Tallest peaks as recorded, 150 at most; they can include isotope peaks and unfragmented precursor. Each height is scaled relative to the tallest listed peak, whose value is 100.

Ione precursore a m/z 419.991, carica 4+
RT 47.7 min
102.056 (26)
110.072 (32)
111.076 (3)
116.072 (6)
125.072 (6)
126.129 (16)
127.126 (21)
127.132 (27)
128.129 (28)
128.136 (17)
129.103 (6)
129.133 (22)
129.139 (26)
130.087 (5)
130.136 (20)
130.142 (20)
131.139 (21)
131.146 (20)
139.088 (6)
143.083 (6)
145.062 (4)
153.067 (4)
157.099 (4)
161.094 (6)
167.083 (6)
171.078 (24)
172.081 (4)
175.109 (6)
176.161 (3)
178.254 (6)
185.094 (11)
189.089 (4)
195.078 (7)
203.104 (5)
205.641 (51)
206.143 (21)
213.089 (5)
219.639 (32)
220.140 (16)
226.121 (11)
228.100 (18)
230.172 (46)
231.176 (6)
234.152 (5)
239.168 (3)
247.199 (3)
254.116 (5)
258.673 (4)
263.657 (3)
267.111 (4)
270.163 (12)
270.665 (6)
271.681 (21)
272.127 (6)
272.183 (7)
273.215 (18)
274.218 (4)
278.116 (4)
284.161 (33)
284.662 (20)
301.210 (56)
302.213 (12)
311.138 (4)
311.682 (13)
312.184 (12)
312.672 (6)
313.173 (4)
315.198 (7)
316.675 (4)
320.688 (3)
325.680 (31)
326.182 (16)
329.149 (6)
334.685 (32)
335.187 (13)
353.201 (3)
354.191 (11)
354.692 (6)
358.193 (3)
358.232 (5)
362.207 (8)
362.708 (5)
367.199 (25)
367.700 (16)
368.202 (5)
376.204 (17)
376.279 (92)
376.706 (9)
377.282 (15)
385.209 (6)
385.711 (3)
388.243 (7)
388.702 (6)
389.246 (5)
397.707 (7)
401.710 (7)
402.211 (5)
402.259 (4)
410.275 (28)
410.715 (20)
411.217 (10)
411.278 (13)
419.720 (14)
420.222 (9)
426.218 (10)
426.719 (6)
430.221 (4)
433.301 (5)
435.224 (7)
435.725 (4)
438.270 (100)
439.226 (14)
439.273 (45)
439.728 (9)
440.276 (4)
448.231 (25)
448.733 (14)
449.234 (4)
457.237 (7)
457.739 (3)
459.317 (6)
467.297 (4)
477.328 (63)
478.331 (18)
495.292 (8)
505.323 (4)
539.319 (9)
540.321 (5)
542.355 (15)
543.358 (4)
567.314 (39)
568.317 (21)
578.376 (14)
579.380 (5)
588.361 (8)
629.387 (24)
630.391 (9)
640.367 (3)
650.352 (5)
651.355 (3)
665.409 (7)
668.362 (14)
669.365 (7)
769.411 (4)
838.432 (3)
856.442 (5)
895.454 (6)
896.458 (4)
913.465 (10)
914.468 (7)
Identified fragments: 438.27 b2, 376.28 y1, 477.33 y2, 301.21 b1, 230.17 tag ion, 439.27 b2 M+1, 567.31 b3, 284.16 b3^2, 219.64 b2^2, 110.07 imm H, 334.69 b4^2, 325.68 b4-H2O^2, 128.13 reporter ion, 410.28 a2, 127.13 reporter ion, 102.06 imm E, 129.14 reporter ion, 448.23 b7-H2O^2, 171.08 internal TS-H2O, 129.13 reporter ion, 568.32 b3 M+1, 127.13 reporter ion, 131.14 reporter ion, 130.14 reporter ion, 131.15 reporter ion, 130.14 reporter ion, 284.66 b3^2 M+1, 478.33 y2 M+1, 273.22 a1, 376.20 b5-H2O^2, 128.14 reporter ion, 220.14 b2^2 M+1, 126.13 reporter ion, 326.18 b4-H2O^2 M+1, 377.28 y1 M+1, 668.36 b4, 578.38 y3, 448.73 b7-H2O^2 M+1, 335.19 b4^2 M+1, 411.28 a2 M+1, 302.21 b1 M+1, 185.09 internal TT-H2O, 913.47 b7, 376.71 b5-H2O^2 M+1, 539.32 a3, 457.24 b7^2, 669.37 b4 M+1, 914.47 b7 M+1, 665.41 y4, 129.10 internal GV-CO, 161.09 internal TS-CO, 895.45 b7-H2O, 459.32 y2-H2O, 385.21 b5^2, 231.18 tag ion M+1, 175.11 internal TT-CO, 650.35 b4-H2O, 856.44 b6, 540.32 a3 M+1, 579.38 y3 M+1, 203.10 internal TT, 449.23 b7-H2O^2 M+2, 189.09 internal TS, 172.08 internal TS-H2O M+1, 440.28 b2 M+2, 157.10 internal GV, 267.11 internal HE, 274.22 a1 M+1, 145.06 internal SG, 769.41 b5, 896.46 b7-H2O M+1, 651.36 b4-H2O M+1, 838.43 b6-H2O, 385.71 b5^2 M+1, 457.74 b7^2 M+1, 640.37 a4, 239.17 y2^2, 111.08 imm H M+1
Sequence: (tmt)-AHETTSGVSTTK(tmt)
Estimated probability: 99%
Mods: a TMT 6/10/11-plex tag on the N-terminus and a TMT 6/10/11-plex tag on K12; Chemical formula: C65[13C]8H123N17[15N]2O25; Cleavages seen: 11 of 11; From protein: Putative cell wall binding repeat 2-containing protein (Dhaf_4483, B8FWI6); Position in protein: 482-493; Protein's organism: Desulfitobacterium hafniense; Neutral mass: 1675.935 Da; Residues whose order the peaks leave open: none

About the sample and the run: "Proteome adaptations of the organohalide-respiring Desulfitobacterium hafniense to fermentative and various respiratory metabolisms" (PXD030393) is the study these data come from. The sample was sourced from Desulfitobacterium hafniense DCB-2. Experimental condition: strain: DCB-2; material: cells; extract: OFF-Gel peptide fraction; fraction: 09. Proteins were digested with trypsin. How were the spectra acquired? On Orbitrap Fusion Lumos, using HCD.